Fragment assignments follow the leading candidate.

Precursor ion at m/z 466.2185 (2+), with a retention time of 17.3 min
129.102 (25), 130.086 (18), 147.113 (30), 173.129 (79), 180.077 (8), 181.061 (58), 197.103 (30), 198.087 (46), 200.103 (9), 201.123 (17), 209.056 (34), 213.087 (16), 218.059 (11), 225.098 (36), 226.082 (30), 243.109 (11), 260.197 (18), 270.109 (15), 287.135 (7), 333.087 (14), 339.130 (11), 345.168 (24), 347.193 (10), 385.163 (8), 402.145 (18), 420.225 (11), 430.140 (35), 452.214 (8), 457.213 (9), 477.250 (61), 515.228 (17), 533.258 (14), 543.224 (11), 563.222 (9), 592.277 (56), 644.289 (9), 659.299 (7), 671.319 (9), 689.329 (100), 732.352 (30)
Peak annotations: [(147.113, "y1+"), (260.197, "y2+"), (420.225, "y3+"), (477.250, "y4+"), (592.277, "y5+"), (689.329, "y6+"), (345.168, "y6++"), (243.109, "b2+"), (129.102, "y1-H2O+"), (130.086, "y1-NH3+"), (671.319, "y6-H2O+"), (225.098, "b2-H2O+"), (226.082, "b2-NH3+"), (457.213, "precursor-H2O++"), (213.087, "internal PD"), (218.059, "internal GC(cam)"), (270.109, "internal PDG"), (333.087, "internal DGC(cam)"), (430.140, "internal PDGC(cam)"), (543.224, "internal PDGC(cam)L")]
Interpretation: QNPDGC(cam)LK (near certain)
PTMs: carbamidomethylation on C6 | Elemental formula: C37H62N12O14S | Theoretical neutral mass: 930.4229 Da | Error: -0.5 ppm | Intensity explained: 56% | Backbone bonds with an ion: 6 of 7 | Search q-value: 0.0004 | Precursor neutral mass: 930.422 Da | Order not shown by the fragments: Q1-N2

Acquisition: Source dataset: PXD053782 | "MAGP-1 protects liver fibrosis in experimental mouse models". The sample was obtained from Mus musculus. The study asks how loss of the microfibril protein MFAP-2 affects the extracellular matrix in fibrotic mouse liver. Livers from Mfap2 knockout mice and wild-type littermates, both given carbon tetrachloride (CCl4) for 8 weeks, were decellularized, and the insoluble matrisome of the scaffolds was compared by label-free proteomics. The sample: material: liver extracellular matrix scaffold; genotype: wild type (Mfap2+/+ littermate); treatment: carbon tetrachloride (CCl4) injection; time: 8 weeks of CCl4; extract: decellularized insoluble matrix, in-solution digest. Protease used: trypsin. The spectra come from LTQ Orbitrap Elite, and fragmentation was by HCD.